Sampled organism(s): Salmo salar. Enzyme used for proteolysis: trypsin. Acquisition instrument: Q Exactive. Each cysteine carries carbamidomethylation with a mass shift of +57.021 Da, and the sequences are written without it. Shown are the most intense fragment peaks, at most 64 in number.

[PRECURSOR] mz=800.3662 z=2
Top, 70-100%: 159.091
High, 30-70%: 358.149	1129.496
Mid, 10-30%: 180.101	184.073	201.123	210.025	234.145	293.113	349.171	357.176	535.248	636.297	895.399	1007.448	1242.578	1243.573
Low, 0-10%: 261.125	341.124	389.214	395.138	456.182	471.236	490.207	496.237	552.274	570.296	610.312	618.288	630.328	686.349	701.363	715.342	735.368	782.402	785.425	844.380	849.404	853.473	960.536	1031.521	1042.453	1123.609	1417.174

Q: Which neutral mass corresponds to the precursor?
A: The value is 1598.718 Da, the product of (m/z − 1.00728) and 2.

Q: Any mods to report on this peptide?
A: None to report.

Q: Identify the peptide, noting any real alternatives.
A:
* NGWISFCVTWDSK [99%]

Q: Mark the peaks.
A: [(234.145, "y2"), (349.171, "y3"), (535.248, "y4"), (636.297, "y5"), (735.368, "y6"), (895.399, "y7"), (1042.453, "y8"), (1129.496, "y9"), (1242.578, "y10"), (358.149, "b3"), (471.236, "b4"), (618.288, "y5-18"), (341.124, "b3-17"), (201.123, "IS internal"), (395.138, "SFC internal"), (159.091, "immonium W"), (1243.573, "y10 iso1")]

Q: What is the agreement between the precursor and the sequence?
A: Using the theoretical m/z of 800.3667, one obtains an error of -0.6 ppm.

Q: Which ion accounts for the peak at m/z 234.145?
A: It is y2 at m/z 234.145: the last 2 residues (SK), charge 1+.